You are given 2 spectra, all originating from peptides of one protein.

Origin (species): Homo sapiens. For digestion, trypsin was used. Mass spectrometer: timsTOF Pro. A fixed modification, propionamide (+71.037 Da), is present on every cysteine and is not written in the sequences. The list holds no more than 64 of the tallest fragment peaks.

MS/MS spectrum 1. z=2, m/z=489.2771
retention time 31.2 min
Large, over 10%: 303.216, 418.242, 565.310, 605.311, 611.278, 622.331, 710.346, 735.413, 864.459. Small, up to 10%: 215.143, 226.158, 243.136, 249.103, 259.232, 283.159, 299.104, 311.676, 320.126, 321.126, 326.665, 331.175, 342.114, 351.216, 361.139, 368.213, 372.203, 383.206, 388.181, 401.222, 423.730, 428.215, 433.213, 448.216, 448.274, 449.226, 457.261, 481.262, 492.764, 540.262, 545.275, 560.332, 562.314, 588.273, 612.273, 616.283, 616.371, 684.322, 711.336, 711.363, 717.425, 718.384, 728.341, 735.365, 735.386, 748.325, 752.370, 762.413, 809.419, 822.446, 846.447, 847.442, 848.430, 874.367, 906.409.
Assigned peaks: 303.216 [y2 +KR], 418.242 [y3 +D], 565.310 [y4 +F], 283.159 [y4 2+], 622.331 [y5 +G], 735.413 [y6 +I], 368.213 [y6 2+], 864.459 [y7 +E], 243.136 [b2 +IE], 605.311 [y5-NH3], 718.384 [y6-NH3], 846.447 [y7-H2O], 423.730 [y7-H2O 2+], 215.143 [a2], 320.126 [internal-GFD]
Best candidate: IEIGFDKR (99%)

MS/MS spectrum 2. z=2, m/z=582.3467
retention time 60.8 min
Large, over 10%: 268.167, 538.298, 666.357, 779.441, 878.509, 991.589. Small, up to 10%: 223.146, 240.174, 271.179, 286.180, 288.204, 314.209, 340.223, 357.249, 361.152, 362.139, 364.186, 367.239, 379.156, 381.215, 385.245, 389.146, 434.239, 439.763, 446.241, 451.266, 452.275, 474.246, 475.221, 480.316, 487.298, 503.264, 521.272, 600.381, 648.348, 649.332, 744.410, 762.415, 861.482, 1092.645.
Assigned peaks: 288.204 [y2 +LR], 451.266 [y3 +Y], 538.298 [y4 +S], 666.357 [y5 +Q], 779.441 [y6 +L], 878.509 [y7 +V], 439.763 [y7 2+], 991.589 [y8 +I], 1092.645 [y9 +T], 286.180 [b3 +ATI], 385.245 [b4 +V], 271.179 [y2-NH3], 434.239 [y3-NH3], 521.272 [y4-NH3], 648.348 [y5-H2O], 649.332 [y5-NH3], 762.415 [y6-NH3], 381.215 [y6-H2O 2+], 861.482 [y7-NH3], 487.298 [y8-H2O 2+], 268.167 [b3-H2O], 367.239 [b4-H2O], 480.316 [b5-H2O], 357.249 [a4], 314.209 [internal-TIV], 364.186 [internal-SYL]
Best candidate: ATIVLQSYLR (99%)

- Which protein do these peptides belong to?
  Unconventional myosin-Va (MYO5A, Q9Y4I1).